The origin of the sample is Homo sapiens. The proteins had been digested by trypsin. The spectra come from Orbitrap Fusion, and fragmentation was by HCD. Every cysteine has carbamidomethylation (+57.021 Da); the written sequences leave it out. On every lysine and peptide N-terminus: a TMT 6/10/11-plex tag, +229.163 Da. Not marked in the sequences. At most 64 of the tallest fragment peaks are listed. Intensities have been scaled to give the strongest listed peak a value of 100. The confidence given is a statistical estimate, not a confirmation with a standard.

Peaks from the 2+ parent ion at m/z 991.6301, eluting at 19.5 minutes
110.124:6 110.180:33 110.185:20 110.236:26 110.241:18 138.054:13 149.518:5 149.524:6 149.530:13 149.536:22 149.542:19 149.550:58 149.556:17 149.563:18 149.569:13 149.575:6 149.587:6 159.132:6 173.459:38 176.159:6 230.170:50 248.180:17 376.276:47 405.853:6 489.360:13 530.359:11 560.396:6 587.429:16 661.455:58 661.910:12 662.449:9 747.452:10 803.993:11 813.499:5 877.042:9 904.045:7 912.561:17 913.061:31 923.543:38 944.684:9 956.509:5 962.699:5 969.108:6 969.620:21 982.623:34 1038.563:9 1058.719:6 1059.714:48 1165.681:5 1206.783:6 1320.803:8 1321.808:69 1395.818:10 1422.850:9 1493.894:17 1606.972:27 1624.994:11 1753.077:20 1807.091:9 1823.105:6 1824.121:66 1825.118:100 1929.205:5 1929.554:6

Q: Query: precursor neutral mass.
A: M = (m/z − 1.00728) × 2 = 1981.246 Da.

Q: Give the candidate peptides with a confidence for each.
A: KKDFDTALK
How sure: confident, 99%

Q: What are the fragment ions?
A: {"b5": 1321.808, "intact tag": 230.170, "b3": 1059.714, "y1": 376.276, "y6": 923.543, "precursor-18^2+": 982.623, "b8": 1606.972, "b7": 1493.894, "b1": 587.429, "y2": 489.360, "b8^2+": 803.993, "b7^2+": 747.452, "y8": 1395.818, "y7": 1038.563, "b2": 944.684, "b6": 1422.850, "y3": 560.396, "b4": 1206.783}

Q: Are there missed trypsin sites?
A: The sequence shows 2: after K1 and K2.

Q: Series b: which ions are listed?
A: b1, b2, b3, b4, b5, b6, b7 and b8.